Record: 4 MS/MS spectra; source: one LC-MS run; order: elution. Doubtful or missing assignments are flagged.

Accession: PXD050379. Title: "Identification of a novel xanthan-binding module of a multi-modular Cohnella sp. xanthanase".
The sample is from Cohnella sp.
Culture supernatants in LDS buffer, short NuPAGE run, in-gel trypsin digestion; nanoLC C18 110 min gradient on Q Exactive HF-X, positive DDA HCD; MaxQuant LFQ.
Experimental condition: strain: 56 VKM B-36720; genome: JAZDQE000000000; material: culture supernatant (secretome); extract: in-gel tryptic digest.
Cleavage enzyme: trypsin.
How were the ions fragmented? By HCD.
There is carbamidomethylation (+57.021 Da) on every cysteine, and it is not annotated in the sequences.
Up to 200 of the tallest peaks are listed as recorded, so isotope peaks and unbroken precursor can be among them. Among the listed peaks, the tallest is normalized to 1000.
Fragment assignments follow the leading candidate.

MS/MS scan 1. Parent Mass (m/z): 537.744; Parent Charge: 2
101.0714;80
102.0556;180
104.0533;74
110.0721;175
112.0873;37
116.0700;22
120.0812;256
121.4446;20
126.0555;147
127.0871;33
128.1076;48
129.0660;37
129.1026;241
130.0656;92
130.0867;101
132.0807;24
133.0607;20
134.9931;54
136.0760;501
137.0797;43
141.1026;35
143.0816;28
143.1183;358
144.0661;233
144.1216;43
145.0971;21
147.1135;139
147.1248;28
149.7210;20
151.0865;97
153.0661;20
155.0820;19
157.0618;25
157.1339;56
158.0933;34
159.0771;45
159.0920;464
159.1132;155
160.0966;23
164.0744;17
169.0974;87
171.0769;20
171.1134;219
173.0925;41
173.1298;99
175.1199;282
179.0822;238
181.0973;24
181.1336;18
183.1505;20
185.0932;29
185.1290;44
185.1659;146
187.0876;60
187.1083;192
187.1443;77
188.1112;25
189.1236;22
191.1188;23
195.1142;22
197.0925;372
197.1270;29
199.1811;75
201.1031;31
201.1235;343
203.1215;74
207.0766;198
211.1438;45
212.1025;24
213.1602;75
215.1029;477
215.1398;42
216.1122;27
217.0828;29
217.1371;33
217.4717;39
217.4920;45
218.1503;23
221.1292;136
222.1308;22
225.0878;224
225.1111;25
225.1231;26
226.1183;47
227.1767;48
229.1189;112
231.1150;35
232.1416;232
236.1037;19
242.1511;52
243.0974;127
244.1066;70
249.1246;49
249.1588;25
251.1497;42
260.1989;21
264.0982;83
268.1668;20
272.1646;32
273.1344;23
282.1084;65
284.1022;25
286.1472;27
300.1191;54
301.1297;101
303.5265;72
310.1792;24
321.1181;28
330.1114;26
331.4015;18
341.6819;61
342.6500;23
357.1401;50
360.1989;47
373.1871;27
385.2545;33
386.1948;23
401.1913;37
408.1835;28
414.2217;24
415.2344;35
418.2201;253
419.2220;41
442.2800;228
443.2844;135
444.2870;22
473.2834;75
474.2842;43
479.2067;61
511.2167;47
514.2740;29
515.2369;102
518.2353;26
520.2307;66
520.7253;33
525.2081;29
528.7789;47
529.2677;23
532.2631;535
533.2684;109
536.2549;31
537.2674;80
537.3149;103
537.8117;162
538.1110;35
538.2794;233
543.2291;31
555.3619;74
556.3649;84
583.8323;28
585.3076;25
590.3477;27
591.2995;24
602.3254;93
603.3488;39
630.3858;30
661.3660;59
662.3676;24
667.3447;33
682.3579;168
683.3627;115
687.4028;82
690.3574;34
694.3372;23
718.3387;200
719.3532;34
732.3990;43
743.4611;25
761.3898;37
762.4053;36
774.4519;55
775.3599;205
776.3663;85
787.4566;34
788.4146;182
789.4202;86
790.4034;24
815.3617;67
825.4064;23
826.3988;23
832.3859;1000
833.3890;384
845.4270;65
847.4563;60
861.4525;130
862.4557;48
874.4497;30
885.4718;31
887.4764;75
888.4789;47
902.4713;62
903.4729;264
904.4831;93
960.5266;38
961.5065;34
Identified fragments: 175.1199 is y1 | 232.1416 is y2 | 418.2201 is y3 | 532.2631 is y4 | 718.3387 is y5 | 775.3599 is y6 | 832.3859 is y7 | 243.0974 is b2 | 300.1191 is b3 | 357.1401 is b4 | 158.0933 is y1-NH3 | 401.1913 is y3-NH3 | 515.2369 is y4-NH3 | 815.3617 is y7-NH3 | 408.1835 is y7-NH3^2+ | 225.0878 is b2-H2O | 282.1084 is b3-H2O | 525.2081 is b5-H2O | 144.0661 is a1 | 215.1029 is a2 | 301.1297 is int GGW | 102.0556 is E immonium | 112.0873 is R-NH3 immonium | 159.0920 is W immonium | 160.0966 is W immonium M+1 | 419.2220 is y3 M+1 | 533.2684 is y4 M+1 | 776.3663 is y6 M+1 | 833.3890 is y7 M+1
Assignment: [Acetyl]-EAGGWNWGR
Estimated confidence: 0.75
Could also be: something else (confidence 0.25)

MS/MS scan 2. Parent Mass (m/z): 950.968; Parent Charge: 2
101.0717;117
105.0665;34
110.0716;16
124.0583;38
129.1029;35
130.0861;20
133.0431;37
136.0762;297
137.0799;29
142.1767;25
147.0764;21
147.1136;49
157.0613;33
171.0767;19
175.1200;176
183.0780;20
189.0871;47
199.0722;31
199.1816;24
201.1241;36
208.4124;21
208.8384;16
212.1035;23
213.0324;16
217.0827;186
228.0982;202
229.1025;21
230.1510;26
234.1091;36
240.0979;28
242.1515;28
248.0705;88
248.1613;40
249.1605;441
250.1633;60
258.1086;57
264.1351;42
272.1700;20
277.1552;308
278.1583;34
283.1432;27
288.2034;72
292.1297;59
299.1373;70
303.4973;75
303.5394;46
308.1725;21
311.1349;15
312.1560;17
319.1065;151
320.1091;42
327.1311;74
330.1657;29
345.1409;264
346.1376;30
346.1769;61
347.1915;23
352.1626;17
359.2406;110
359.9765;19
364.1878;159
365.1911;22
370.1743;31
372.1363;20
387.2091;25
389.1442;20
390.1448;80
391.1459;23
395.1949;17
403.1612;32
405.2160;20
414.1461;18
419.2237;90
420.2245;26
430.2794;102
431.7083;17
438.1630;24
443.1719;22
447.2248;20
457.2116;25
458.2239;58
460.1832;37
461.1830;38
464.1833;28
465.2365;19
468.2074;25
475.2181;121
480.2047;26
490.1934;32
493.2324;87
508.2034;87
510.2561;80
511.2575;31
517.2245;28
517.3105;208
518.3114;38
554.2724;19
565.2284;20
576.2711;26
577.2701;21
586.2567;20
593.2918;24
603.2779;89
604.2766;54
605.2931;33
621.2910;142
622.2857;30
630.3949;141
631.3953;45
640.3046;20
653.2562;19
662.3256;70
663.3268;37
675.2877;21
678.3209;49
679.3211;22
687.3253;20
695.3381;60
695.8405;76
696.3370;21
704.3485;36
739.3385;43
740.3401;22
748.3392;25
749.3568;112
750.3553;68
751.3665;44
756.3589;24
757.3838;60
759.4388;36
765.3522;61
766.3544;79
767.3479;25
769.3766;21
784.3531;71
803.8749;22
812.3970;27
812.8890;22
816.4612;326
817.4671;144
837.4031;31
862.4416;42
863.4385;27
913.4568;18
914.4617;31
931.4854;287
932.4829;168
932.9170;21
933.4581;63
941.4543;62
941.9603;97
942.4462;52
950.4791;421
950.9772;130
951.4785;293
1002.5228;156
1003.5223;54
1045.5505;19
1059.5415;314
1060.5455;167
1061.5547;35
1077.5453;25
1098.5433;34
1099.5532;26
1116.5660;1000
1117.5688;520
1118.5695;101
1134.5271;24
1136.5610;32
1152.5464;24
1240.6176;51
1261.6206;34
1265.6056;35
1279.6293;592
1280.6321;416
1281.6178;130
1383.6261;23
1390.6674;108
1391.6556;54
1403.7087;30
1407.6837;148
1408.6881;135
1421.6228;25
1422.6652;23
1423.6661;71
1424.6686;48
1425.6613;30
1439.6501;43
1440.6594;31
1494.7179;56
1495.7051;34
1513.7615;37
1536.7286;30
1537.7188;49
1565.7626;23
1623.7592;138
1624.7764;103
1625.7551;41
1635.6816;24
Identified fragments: 175.1200 is y1 | 288.2034 is y2 | 359.2406 is y3 | 430.2794 is y4 | 517.3105 is y5 | 630.3949 is y6 | 759.4388 is y7 | 816.4612 is y8 | 931.4854 is y9 | 1002.5228 is y10 | 1059.5415 is y11 | 1116.5660 is y12 | 1279.6293 is y13 | 1407.6837 is y14 | 704.3485 is y14^2+ | 1536.7286 is y15 | 1623.7592 is y16 | 277.1552 is b2 | 364.1878 is b3 | 493.2324 is b4 | 621.2910 is b5 | 784.3531 is b6 | 914.4617 is y9-NH3 | 1261.6206 is y13-H2O | 1390.6674 is y14-NH3 | 695.3381 is y14-H2O^2+ | 695.8405 is y14-NH3^2+ | 803.8749 is y16-NH3^2+ | 346.1769 is b3-H2O | 475.2181 is b4-H2O | 603.2779 is b5-H2O | 249.1605 is a2 | 465.2365 is a4 | 593.2918 is a5 | 756.3589 is a6 | 941.4543 is precursor-H2O^2+ | 189.0871 is int SE-CO | 199.0722 is int SE-H2O | 201.1241 is int LS | 217.0827 is int SE | 240.0979 is int EQ-H2O | 258.1086 is int EQ | 264.1351 is int QY-CO | 292.1297 is int QY | 312.1560 is int LSE-H2O | 327.1311 is int SEQ-H2O | 330.1657 is int LSE | 345.1409 is int SEQ | 458.2239 is int LSEQ | 508.2034 is int SEQY | 101.0717 is Q immonium | 136.0762 is Y immonium | 137.0799 is Y immonium M+1 | 250.1633 is a2 M+1 | 278.1583 is b2 M+1 | 365.1911 is b3 M+1 | 518.3114 is y5 M+1 | 604.2766 is b5-H2O M+1 | 631.3953 is y6 M+1 | 696.3370 is y14-NH3^2+ M+1 | 817.4671 is y8 M+1 | 932.4829 is y9 M+1 | 941.9603 is precursor-H2O^2+ M+1 | 1003.5223 is y10 M+1 | 1060.5455 is y11 M+1 | 1061.5547 is y11 M+2 | 1117.5688 is y12 M+1 | 1118.5695 is y12 M+2 | 1280.6321 is y13 M+1 | 1408.6881 is y14 M+1 | 1537.7188 is y15 M+1 | 1624.7764 is y16 M+1
Assignment: YLSEQYGGADGELSAALR as its M+1 isotope
Estimated confidence: 0.99
Molecular formula: C82H126N22O30 | Share of listed intensity explained: 64% | Bond coverage: 16 of 17 | Order not fixed by the main ion series: Y1-L2

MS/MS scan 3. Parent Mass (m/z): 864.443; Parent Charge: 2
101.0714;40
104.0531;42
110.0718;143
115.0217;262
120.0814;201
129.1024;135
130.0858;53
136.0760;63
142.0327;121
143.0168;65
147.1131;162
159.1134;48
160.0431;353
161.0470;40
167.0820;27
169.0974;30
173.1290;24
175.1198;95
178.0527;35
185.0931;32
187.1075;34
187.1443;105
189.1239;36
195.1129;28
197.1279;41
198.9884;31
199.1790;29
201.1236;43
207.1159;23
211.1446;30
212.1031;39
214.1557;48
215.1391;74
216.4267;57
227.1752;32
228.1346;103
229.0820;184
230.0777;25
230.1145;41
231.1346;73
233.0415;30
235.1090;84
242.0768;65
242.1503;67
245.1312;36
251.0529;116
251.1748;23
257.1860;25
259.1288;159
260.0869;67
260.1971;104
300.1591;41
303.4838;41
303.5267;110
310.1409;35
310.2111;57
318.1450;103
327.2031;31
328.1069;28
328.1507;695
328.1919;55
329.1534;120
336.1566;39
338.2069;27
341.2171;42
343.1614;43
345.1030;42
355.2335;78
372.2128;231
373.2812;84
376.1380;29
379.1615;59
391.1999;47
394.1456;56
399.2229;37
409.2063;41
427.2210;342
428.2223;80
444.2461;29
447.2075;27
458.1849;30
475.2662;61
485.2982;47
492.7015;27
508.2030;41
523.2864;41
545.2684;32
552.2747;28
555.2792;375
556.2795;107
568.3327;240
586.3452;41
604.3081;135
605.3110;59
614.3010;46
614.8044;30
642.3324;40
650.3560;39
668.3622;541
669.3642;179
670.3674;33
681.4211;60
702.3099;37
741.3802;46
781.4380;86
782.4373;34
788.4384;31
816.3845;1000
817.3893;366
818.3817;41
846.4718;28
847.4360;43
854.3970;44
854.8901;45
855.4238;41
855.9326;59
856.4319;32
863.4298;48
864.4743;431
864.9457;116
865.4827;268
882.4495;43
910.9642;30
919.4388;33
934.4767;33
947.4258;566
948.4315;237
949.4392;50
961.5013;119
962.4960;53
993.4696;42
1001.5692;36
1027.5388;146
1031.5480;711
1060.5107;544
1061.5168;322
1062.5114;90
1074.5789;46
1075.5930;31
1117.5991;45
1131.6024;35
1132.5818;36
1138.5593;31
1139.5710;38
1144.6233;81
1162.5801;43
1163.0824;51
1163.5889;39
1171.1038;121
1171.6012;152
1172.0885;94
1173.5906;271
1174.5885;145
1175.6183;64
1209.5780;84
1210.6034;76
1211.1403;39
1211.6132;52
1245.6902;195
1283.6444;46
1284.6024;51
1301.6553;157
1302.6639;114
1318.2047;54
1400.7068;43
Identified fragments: 175.1198 is y1 | 475.2662 is y4 | 604.3081 is y5 | 816.3845 is y7 | 947.4258 is y8 | 1060.5107 is y9 | 1173.5906 is y10 | 1301.6553 is y11 | 1400.7068 is y12 | 229.0820 is b2 | 328.1507 is b3 | 427.2210 is b4 | 555.2792 is b5 | 668.3622 is b6 | 781.4380 is b7 | 702.3099 is y6-NH3 | 1283.6444 is y11-H2O | 642.3324 is y11-H2O^2+ | 310.1409 is b3-H2O | 409.2063 is b4-H2O | 650.3560 is b6-H2O | 300.1591 is a3 | 399.2229 is a4 | 855.4238 is precursor-H2O^2+ | 855.9326 is precursor-NH3^2+ | 199.1790 is int IL-CO | 212.1031 is int TQ-H2O | 214.1557 is int QI-CO | 227.1752 is int IL | 228.1346 is int VQ | 230.1145 is int TQ | 242.1503 is int QI | 245.1312 is int LM | 327.2031 is int VVQ | 341.2171 is int VQI | 355.2335 is int QIL | 101.0714 is Q immonium | 104.0531 is M immonium | 329.1534 is b3 M+1 | 428.2223 is b4 M+1 | 556.2795 is b5 M+1 | 605.3110 is y5 M+1 | 669.3642 is b6 M+1 | 670.3674 is b6 M+2 | 782.4373 is b7 M+1 | 817.3893 is y7 M+1 | 856.4319 is precursor-NH3^2+ M+1 | 948.4315 is y8 M+1 | 949.4392 is y8 M+2 | 1061.5168 is y9 M+1 | 1062.5114 is y9 M+2 | 1174.5885 is y10 M+1 | 1302.6639 is y11 M+1
Assignment: [Acetyl]-ADVVQILMPDETQAR
Estimated confidence: 0.90
Molecular formula: C73H122N20O26S | Share of listed intensity explained: 48% | Bond coverage: 10 of 14 | Order not fixed by the main ion series: A1-D2, P9-D10, T12-A14

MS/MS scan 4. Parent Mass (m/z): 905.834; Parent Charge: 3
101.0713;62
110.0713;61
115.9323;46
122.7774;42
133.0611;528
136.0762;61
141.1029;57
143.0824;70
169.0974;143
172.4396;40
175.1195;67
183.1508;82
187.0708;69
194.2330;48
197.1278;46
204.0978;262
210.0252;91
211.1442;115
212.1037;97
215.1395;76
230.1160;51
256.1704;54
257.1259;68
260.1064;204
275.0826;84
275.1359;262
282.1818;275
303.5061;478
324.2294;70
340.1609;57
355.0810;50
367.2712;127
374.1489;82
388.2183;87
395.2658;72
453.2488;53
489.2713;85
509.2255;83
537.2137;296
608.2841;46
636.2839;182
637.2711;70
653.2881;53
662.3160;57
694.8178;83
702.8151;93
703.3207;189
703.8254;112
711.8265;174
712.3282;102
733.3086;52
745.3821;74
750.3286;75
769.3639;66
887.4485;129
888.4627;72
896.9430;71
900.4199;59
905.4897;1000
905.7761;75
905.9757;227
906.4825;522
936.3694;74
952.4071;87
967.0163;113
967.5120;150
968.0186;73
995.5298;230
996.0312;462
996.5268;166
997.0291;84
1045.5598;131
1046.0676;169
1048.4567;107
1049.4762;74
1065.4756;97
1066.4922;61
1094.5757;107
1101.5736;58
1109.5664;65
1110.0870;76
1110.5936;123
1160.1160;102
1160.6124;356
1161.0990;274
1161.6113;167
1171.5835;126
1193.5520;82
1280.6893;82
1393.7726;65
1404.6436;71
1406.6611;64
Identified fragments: 175.1195 is y1 | 1094.5757 is y9 | 1280.6893 is y11 | 1393.7726 is y12 | 967.0163 is y17^2+ | 995.5298 is y18^2+ | 1160.1160 is y21^2+ | 169.0974 is b2 | 282.1818 is b3 | 395.2658 is b4 | 141.1029 is a2 | 367.2712 is a4 | 136.0762 is Y immonium | 967.5120 is y17^2+ M+1 | 968.0186 is y17^2+ M+2 | 996.0312 is y18^2+ M+1 | 996.5268 is y18^2+ M+2 | 997.0291 is y18^2+ M+3 | 1160.6124 is y21^2+ M+1
Assignment: APLITEVGPDVEVLSVYKDEIVTAR as its M+2 isotope
Estimated confidence: 0.90
Molecular formula: C122H201N29O40 | Share of listed intensity explained: 23% | Bond coverage: 9 of 24 | Order not fixed by the main ion series: A1-P2, T5-V7, P9-V13, S15-V16, Y17-A24